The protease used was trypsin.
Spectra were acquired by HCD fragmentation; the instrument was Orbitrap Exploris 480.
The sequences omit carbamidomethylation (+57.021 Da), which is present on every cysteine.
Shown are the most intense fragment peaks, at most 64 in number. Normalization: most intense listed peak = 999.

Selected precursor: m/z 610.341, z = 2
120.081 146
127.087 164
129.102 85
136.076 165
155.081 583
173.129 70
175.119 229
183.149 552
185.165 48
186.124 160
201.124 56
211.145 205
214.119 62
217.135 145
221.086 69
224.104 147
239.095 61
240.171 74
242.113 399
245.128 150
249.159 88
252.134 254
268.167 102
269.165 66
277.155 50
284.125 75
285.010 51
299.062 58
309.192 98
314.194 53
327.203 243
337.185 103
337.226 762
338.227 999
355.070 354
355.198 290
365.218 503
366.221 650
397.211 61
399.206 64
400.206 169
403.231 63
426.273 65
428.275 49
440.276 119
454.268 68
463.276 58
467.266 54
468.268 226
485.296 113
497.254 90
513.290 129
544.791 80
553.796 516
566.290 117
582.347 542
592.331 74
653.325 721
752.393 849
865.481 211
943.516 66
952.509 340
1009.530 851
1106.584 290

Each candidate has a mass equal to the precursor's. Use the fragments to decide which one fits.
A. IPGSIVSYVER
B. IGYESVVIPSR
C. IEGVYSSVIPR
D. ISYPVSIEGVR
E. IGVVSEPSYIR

A, which is IPGSIVSYVER. For the b and y ions, the match counts are 13 for A, 3 for B, 3 for C, 4 for D and 3 for E.

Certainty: secure
Peaks accounted for:
1009.530 → y9
752.393 → y6
653.325 → y5
155.081 → int(PG)
183.149 → a2
553.796 → y10²⁺
242.113 → int(PGS)
952.509 → y8
1106.584 → y10
355.198 → b4
327.203 → a4
175.119 → y1
865.481 → y7
211.145 → b2
136.076 → imm(Y)
127.087 → int(PG-CO)
224.104 → int(PGS-H2O)
566.290 → y4
337.185 → b4-H2O
268.167 → b3
544.791 → y10-H2O²⁺
240.171 → a3
173.129 → int(SI-CO)
454.268 → int(PGSIV)
403.231 → y3
201.124 → int(SI)